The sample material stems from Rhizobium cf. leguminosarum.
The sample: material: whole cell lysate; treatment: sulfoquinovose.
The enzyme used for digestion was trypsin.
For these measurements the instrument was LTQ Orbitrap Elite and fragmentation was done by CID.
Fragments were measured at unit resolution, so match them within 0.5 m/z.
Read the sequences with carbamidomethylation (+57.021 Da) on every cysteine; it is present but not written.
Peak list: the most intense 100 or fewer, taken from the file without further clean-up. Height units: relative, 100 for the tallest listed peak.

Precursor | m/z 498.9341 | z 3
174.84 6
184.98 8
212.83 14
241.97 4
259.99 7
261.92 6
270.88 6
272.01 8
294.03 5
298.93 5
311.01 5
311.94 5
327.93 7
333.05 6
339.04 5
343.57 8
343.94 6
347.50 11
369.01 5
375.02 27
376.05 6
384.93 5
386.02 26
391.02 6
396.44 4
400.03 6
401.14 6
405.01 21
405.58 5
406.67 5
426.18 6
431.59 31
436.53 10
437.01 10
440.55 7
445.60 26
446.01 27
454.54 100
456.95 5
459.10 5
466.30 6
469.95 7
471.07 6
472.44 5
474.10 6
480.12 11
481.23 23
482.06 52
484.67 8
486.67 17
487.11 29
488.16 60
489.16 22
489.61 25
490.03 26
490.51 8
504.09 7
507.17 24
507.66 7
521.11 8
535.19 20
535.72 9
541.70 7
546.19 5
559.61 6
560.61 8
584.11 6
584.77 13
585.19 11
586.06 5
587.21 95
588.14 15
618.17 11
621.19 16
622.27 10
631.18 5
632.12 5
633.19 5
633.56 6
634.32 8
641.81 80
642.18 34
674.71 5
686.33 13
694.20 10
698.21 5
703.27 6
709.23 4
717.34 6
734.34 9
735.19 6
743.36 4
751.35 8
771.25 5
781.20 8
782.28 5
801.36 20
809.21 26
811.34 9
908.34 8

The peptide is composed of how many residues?
A total of 13 residues.

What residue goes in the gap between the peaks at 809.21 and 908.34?
The residue mass of valine (V) is 99.07, which matches the gap of 99.13.

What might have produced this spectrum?
- RNPNPDDVVIDIK (secure)

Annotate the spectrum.
259.99: y_2
375.02: y_3
488.16: y_4
587.21: y_5
686.33: y_6
343.57: y_6++
801.36: y_7
401.14: y_7++
507.17: y_9++
482.06: b_4
694.20: b_6
347.50: b_6++
809.21: b_7
405.01: b_7++
908.34: b_8
454.54: b_8++
504.09: b_9++
560.61: b_10++
618.17: b_11++
674.71: b_12++
445.60: b_8-H2O++
376.05: y_3 iso1
489.16: y_4 iso1
588.14: y_5 iso1

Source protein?
Hydroxyacid dehydrogenase (A4U53_29325, A0A179BFI0, Rhizobium leguminosarum), residues 24 to 36 (other genes whose proteins hold it: 10).

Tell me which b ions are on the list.
b4, b6, b7, b8, b9, b10, b11 and b12.

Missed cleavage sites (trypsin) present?
Missed after R1; count 1.

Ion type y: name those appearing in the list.
y2, y3, y4, y5, y6, y7 and y9.